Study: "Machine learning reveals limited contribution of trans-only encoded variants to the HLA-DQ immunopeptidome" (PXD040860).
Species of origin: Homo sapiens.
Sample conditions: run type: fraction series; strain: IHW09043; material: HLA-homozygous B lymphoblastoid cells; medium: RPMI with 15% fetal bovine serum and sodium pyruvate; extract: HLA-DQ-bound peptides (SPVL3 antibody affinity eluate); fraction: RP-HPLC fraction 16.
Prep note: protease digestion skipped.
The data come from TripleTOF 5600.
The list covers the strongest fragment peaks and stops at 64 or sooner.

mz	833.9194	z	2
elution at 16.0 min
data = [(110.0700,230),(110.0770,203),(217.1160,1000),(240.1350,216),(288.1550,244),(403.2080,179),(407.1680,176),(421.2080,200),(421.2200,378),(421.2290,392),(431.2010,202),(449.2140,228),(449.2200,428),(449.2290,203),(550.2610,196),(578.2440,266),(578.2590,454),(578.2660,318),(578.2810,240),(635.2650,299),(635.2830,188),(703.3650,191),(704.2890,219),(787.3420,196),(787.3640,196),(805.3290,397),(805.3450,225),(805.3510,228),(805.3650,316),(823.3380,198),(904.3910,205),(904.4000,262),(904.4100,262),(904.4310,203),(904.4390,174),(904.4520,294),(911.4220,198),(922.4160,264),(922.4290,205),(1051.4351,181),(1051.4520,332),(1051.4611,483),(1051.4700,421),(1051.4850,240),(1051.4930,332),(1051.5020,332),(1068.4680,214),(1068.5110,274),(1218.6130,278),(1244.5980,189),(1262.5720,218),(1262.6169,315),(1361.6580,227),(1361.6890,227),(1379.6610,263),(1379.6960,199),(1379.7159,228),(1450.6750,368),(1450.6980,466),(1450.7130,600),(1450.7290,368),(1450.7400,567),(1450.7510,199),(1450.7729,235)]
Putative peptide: [-17.0265]-QVTHEGSTVEKTVAPT - 99%
Modified residues: cyclisation to pyroglutamate on the N-terminus; Chemical formula: C71H115N19O27; Calculated monoisotopic mass: 1665.8210 Da; Share of listed intensity explained: 34%
Marked peaks: imm(H) (110.0700), y2 (217.1160), y3 (288.1550), a4 (421.2200), b4-H2O (431.2010), b4 (449.2140), a5 (550.2610), b5 (578.2590), b6 (635.2830), b7-H2O (704.2890), b8-H2O (805.3450), b8 (823.3380), b9-H2O (904.4100), b9 (922.4290), b10 (1051.4700), y12 (1218.6130), b12-H2O (1262.6169), b13-H2O (1361.6580), b13 (1379.6960), b14 (1450.7130)